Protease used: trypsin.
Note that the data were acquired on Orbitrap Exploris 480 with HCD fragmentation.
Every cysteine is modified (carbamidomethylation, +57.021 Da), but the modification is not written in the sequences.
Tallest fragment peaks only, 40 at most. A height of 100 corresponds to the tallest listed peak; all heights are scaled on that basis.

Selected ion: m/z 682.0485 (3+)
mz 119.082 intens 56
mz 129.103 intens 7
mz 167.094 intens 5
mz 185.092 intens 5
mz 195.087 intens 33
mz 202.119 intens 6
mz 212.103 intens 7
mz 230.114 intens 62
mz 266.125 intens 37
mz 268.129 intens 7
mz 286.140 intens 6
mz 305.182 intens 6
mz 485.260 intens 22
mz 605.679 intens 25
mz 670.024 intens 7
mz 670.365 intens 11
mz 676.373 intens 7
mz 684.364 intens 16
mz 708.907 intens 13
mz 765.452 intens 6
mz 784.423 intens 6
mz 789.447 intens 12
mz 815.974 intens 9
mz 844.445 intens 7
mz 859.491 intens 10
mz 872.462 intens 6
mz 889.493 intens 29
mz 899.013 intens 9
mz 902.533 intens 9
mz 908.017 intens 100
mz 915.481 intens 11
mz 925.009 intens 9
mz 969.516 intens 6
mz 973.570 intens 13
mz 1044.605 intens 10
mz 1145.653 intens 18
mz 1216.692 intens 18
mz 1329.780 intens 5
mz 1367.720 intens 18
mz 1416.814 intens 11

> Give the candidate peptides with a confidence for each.
TQPSTISLATAAIADKAVSAK
Conf.: 0.99

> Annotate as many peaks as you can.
{"y1-H2O": 129.103, "int. PS": 185.092, "a2": 202.119, "b2-H2O": 212.103, "b2": 230.114, "int. PST-H2O": 268.129, "int. PST": 286.140, "y3": 305.182, "y19^3": 605.679, "precursor-NH3^3": 676.373, "y15^2": 708.907, "y16^2": 765.452, "y8": 789.447, "y17^2": 815.974, "y18^2": 859.491, "y19-H2O^2": 899.013, "y9": 902.533, "y19^2": 908.017, "y10": 973.570, "y11": 1044.605, "y12": 1145.653, "y13": 1216.692, "y14": 1329.780, "y15": 1416.814}